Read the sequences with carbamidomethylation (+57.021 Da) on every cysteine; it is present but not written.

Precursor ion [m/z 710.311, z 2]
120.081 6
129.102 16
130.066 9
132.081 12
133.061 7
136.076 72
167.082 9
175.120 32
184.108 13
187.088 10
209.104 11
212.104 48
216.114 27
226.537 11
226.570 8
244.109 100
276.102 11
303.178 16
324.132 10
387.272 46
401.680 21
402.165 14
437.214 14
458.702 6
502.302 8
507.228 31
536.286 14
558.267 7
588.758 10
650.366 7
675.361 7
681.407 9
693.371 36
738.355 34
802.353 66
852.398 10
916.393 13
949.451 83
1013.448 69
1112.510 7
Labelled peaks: 402.165 = y4, 558.267 = y5 +R, 802.353 = y7 +PM(+15.99), 401.680 = y7^2, 916.393 = y8 +N, 458.702 = y8^2, 1013.448 = y9 +P, 507.228 = y9^2, 588.758 = y10^2 +Y, 244.109 = b2 +GW, 738.355 = y7-CH4SO, 852.398 = y8-CH4SO, 949.451 = y9-CH4SO, 1112.510 = y10-CH4SO, 216.114 = a2, 184.108 = PN-CO internal, 212.104 = PN internal, 136.076 = imm Y
Putative peptide: GWYPNPM(+15.99)RPGND (0.98)
Chemical formula: C62H86N18O19S
Calculated monoisotopic mass: 1418.6037 Da
Matched intensity: 67%
Bond coverage: 6 of 11
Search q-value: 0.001
From protein: ABC-type dipeptide transport system, periplasmic component (Ferpe_2007, H9UEW1)
Location: 596-607
Observed mass: 1418.607 Da
Termini: one end was not made by the enzyme
Order taken from the database: G1-W2, P6-M7, P9-D12

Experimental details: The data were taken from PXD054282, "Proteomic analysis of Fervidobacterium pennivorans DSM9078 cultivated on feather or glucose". Biological source: Fervidobacterium pennivorans DSM 9078. Recorded for this sample: strain: DSM 9078; genome: CP003260. Digested with trypsin. Instrument: Orbitrap Exploris 480.